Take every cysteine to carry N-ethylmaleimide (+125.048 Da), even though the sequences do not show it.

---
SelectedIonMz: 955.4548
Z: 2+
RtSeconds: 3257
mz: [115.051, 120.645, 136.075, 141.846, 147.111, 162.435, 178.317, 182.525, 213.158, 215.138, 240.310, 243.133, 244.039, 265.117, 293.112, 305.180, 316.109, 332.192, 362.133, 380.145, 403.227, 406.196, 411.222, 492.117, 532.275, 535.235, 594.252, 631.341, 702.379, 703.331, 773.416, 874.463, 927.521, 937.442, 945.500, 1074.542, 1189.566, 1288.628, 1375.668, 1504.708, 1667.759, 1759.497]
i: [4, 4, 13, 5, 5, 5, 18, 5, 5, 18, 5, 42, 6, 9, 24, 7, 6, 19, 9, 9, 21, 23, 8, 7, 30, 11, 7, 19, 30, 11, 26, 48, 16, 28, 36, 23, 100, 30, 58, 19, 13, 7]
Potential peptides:
- IEYESVDEATAAVEAGQK	0.99
Molecular formula: C81H128N20O33
Error: -0.1 ppm
Intensity explained: 82%
Backbone bonds with an ion: 15 of 17
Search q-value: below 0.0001
Protein's organism: Rhodotorula toruloides
Measured neutral mass: 1908.895 Da
Peptide ends: one end was not made by the enzyme
Order not fixed by the main ion series: I1-E2, G16-Q17
Assigned peaks:
* 1189.566 = y12
* 1375.668 = y14
* 874.463 = y9
* 243.133 = b2
* 945.500 = y10
* 532.275 = y5
* 702.379 = y7
* 1288.628 = y13
* 773.416 = y8
* 293.112 = int EY
* 406.196 = b3
* 1074.542 = y11
* 403.227 = y4
* 1504.708 = y15
* 631.341 = y6
* 332.192 = y3
* 215.138 = a2
* 1667.759 = y16
* 136.075 = Y immonium
* 535.235 = b4
* 703.331 = b6-H2O
* 362.133 = int YES-H2O
* 380.145 = int YES
* 265.117 = int EY-CO
* 147.111 = y1

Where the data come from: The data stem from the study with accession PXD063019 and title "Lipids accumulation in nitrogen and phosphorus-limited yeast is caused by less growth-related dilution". The study covers Yarrowia lipolytica and Rhodotorula toruloides. Digestion of the proteins employed trypsin. Peptide fragmentation: HCD.